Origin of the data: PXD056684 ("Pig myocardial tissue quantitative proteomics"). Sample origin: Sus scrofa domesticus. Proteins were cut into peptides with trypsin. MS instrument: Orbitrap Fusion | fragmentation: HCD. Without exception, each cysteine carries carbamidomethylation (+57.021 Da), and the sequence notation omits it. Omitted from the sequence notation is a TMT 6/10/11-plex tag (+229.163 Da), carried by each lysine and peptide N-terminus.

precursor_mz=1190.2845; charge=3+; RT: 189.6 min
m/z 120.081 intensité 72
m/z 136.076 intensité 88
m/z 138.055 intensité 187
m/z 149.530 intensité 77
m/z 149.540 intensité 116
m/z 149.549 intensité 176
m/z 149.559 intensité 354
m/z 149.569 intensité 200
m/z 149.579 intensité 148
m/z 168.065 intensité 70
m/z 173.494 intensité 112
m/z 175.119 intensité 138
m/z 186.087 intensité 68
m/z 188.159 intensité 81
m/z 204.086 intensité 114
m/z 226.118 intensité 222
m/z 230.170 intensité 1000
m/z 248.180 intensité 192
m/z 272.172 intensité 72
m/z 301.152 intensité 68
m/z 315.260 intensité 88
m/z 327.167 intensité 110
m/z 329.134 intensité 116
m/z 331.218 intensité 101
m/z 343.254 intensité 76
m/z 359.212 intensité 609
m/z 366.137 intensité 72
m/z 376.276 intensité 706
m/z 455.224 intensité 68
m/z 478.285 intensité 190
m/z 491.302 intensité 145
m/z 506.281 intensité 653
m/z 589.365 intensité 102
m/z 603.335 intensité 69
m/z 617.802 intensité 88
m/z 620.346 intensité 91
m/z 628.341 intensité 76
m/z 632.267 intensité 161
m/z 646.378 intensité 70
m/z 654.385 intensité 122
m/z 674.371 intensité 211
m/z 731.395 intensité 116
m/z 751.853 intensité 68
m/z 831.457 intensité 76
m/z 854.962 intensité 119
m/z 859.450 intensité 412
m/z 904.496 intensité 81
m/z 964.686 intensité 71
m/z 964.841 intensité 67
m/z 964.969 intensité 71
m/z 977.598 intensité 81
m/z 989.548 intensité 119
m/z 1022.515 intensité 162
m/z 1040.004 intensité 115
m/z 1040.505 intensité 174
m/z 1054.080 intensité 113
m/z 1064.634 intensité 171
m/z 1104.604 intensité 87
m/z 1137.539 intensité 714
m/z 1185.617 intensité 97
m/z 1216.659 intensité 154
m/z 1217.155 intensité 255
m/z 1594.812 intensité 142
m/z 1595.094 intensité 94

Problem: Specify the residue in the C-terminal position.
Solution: Lysine, symbol K.

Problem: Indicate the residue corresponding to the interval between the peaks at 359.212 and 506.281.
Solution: Taking the difference yields 147.069, in agreement with phenylalanine (F), residue mass 147.068.

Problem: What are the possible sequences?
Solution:
#1 EFPAGQYDPQTGAGLVCIEELSKEDK (confidence 99%)

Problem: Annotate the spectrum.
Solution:
376.276	y1
491.302	y2
620.346	y3
977.598	y4
1064.634	y5
589.365	y6++
854.962	y10++
904.496	y11++
989.548	y13++
1216.659	y18++
359.212	b1
506.281	b2
603.335	b3
674.371	b4
731.395	b5
859.450	b6
1022.515	b7
1137.539	b8
331.218	a1
478.285	a2
646.378	a4
831.457	a6
186.087	internal GQ
226.118	internal PQ
327.167	internal PQT
455.224	internal PQTGA
632.267	internal PAGQYD
120.081	immonium F
136.076	immonium Y
230.170	whole tag
1217.155	y18++ 13C

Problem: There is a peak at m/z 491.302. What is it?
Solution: m/z 491.302 is due to y2, that is, the last 2 residues (DK), charge 1+.

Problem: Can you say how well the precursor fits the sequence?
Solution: Computed m/z 1190.2865, giving -1.6 ppm error.

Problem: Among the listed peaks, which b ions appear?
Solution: b1, b2, b3, b4, b5, b6, b7 and b8.

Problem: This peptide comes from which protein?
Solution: Myomesin-3 (MYOM3, A0A4X1VZ22), residues 1319 to 1344; number of other genes with the same peptide: 1.